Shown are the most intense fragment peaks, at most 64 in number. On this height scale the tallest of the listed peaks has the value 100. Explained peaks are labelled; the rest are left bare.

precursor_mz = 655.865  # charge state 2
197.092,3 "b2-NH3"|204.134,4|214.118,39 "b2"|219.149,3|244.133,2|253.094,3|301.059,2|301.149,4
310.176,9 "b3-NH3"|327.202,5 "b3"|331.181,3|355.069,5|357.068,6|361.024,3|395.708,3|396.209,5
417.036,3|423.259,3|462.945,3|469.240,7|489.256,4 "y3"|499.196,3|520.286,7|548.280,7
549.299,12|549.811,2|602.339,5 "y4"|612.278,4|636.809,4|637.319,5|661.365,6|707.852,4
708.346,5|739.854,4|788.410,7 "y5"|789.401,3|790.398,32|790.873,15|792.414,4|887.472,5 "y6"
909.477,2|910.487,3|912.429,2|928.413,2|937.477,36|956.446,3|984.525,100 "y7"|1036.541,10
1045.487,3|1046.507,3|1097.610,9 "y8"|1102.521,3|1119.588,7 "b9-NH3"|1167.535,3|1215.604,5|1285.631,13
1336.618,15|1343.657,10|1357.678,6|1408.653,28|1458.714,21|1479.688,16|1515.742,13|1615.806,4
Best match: VNLPVE[Carbamidomethyl]IWQR
Match confidence: fairly confident, 90%
Other possibilities: none close
Chemical formula: C60H95N17O16
Theoretical neutral mass: 1309.7143 Da
Bonds covered: 6 of 9
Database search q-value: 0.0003
Neutral mass: 1309.715 Da

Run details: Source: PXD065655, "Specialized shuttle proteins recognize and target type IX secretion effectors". The sample originates from Flavobacterium johnsoniae. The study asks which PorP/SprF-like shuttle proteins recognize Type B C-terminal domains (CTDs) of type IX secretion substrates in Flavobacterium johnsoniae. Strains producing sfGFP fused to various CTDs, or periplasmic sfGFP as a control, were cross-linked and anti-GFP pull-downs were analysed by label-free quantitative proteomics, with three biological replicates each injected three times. The sample: strain: CJ1827 (streptomycin-resistant derivative of ATCC 17061); material: cell lysate; medium: Casitone Yeast Extract (CYE); extract: anti-GFP co-immunoprecipitation after DSSO cross-linking. Protease used: trypsin. Instrument = Q Exactive Plus. Fragment peaks have been charge-reduced to 1+ wherever their charge could be determined.